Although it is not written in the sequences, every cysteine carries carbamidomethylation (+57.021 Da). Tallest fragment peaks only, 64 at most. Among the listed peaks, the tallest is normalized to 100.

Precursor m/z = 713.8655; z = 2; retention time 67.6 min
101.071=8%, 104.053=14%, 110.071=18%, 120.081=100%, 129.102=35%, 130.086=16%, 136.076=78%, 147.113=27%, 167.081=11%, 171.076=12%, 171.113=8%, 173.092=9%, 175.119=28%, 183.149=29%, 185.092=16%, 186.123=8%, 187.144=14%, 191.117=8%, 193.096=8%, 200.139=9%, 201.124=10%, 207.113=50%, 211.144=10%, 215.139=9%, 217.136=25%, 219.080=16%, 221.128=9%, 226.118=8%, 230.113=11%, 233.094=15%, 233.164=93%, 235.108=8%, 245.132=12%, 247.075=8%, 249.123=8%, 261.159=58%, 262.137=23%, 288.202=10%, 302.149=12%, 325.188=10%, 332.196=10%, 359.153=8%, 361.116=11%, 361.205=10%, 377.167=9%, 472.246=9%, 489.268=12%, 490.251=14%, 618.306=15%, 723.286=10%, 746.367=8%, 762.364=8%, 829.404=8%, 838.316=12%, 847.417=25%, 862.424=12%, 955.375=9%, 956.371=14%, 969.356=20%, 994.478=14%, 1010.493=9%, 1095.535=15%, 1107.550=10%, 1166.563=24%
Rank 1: IFATFTQEQVDK (firm)
Formula: C65H99N15O21; Theoretical neutral mass: 1425.7140 Da; Mass error: +1.7 ppm; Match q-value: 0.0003; Residues the ladder does not order: I1-F2
Fragment assignments: y1 at 147.113, y2 at 262.137, y3 at 361.205, y4 at 489.268, y5 at 618.306, y6 at 746.367, y7 at 847.417, y8 at 994.478, y9 at 1095.535, y10 at 1166.563, b2 at 261.159, b3 at 332.196, y1-H2O at 129.102, y1-NH3 at 130.086, y4-NH3 at 472.246, y7-H2O at 829.404, a2 at 233.164, int. AT at 173.092, int. TF-CO at 221.128, int. TQ at 230.113, int. TF at 249.123, int. TQE at 359.153, imm(Q) at 101.071, imm(F) at 120.081
Probably co-isolated: DMNVMDCVECR (2+, m/z 714.77): y1 at 175.119, b2 at 247.075, b3 at 361.116, y5 at 723.286, y6 at 838.316, y7 at 969.356

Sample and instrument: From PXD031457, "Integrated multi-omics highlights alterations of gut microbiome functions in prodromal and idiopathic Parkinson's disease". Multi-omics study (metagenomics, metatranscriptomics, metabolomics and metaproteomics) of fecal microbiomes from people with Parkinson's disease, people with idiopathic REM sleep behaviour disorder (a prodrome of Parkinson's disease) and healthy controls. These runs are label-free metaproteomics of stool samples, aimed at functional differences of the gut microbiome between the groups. The digesting enzyme was trypsin. Recorded on Q Exactive HF.